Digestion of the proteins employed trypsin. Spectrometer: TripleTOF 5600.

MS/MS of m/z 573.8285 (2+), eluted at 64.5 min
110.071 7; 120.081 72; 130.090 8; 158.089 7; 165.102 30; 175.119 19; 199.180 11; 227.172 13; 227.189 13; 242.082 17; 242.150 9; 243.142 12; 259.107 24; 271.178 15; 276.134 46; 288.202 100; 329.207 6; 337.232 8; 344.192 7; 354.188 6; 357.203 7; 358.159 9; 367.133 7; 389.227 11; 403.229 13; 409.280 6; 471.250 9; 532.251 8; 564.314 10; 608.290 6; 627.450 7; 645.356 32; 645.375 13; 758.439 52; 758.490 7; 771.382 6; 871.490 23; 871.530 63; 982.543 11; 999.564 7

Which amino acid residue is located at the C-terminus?
Arginine, i.e. R.

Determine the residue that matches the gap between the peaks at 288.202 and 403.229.
The residue matching the gap of 115.027 is aspartate (D), residue mass 115.027.

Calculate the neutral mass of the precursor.
1145.642 Da. Working: subtract the proton mass 1.00728 from the m/z, then multiply by 2.

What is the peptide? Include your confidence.
FQLLLEDLR [confident, 99%]

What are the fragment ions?
120.081 imm. F | 175.119 y1 | 242.150 QL internal | 259.107 b2-NH3 | 271.178 y2-NH3 | 276.134 b2 | 288.202 y2 | 358.159 LED internal | 403.229 y3 | 645.356 y5 | 758.439 y6 | 871.530 y7

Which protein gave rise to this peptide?
Centrosomal protein of 83 kDa (Cep83, Q9D5R3), residues 75 to 83.

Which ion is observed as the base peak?
m/z 288.202 is due to y2, that is, the last 2 residues (LR), charge 1+.

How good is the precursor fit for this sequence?
The m/z calculates to 573.8295, so the error is -1.8 ppm.

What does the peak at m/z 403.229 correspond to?
Peak at m/z 403.229, assigned y3: the last 3 residues (DLR), charge 1+.